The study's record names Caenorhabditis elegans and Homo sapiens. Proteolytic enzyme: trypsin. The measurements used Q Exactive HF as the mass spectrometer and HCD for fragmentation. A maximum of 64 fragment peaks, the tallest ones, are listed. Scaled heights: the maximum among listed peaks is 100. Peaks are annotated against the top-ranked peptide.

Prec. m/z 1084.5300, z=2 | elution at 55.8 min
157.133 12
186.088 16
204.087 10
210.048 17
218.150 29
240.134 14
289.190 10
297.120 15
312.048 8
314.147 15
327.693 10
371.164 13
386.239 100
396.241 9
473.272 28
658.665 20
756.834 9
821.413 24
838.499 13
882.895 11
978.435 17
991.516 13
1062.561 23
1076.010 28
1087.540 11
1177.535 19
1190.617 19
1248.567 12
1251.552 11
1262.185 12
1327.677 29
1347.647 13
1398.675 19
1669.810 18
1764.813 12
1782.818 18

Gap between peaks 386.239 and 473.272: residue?
Gap: 87.033 | Match: serine (S) | Residue mass: 87.032

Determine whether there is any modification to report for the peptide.
Modifications to report: none.

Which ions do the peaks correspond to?
218.150,y2 +AK
289.190,y3 +A
386.239,y4 +P
473.272,y5 +S
821.413,y8 +SNF
991.516,y10 +AV
1062.561,y11 +A
1190.617,y12 +Q
1327.677,y13 +H
1669.810,y17
186.088,b2 +GQ
314.147,b3 +Q
371.164,b4 +G
978.435,b10
1177.535,b12 +QA
1248.567,b13 +A
1347.647,b14 +V
1782.818,b18
297.120,b3-NH3
1764.813,b18-H2O
882.895,b18-H2O 2+
1076.010,precursor-NH3 2+
240.134,internal PAA

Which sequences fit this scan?
GQQGQAEAAHQAAVSNFSPAAK 99%

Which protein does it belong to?
SXP/RAL-2 family protein Ani s 5-like cation-binding domain-containing protein (srlf-1, Q17698, Caenorhabditis elegans), residues 85 to 106.

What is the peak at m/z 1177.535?
m/z 1177.535: b12, the first 12 residues (GQQGQAEAAHQA), charge 1+.

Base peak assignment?
The ion y4 gives the peak at m/z 386.239; it corresponds to the last 4 residues (PAAK), charge 1+.

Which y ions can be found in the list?
y2, y3, y4, y5, y8, y10, y11, y12, y13 and y17.